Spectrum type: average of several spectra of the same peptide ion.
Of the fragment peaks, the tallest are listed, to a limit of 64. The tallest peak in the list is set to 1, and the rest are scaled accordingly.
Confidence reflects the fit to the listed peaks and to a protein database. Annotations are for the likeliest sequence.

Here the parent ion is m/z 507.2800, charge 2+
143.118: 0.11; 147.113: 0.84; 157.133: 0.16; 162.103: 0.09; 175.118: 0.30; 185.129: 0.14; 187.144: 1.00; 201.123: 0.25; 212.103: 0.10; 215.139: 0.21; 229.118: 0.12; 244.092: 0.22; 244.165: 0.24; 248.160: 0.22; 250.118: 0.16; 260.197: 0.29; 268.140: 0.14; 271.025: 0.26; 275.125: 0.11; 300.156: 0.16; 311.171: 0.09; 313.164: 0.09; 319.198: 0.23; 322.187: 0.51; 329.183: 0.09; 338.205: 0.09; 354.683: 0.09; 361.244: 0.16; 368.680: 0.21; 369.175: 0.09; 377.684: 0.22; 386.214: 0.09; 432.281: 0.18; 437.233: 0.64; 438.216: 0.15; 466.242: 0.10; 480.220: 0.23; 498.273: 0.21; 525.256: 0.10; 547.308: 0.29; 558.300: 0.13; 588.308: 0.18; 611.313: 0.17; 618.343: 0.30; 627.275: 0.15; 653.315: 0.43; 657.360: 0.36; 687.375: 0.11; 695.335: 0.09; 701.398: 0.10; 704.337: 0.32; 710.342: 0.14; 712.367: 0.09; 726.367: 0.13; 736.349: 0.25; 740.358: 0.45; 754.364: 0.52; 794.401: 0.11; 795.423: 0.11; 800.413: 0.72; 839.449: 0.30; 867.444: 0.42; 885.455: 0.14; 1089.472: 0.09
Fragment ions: y1 +K at 147.113 | y2 +L at 260.197 | y3 +T at 361.244 | b2 +Q(-17.03)R at 268.140 | b4 +AW at 525.256 | b5 +Q at 653.315 | b6 +T at 754.364 | b6^2+ at 377.684 | b7 +L at 867.444 | b6-H2O at 736.349 | b6-H2O^2+ at 368.680 | b6-NH3^2+ at 369.175 | a6 at 726.367 | a7 at 839.449 | precursor-H2O^2+ at 498.273
Suggested sequence: Q(-17.03)RAWQTLK, probability 0.99
PTMs: cyclisation to pyroglutamate on Q1; Monoisotopic mass: 1012.5454 Da; Backbone bonds with an ion: 5 of 7; Organism: Escherichia coli; Order not shown by the fragments: Q1-R2, A3-W4

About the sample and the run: The biological source of the sample is Escherichia coli. Fragmented by HCD.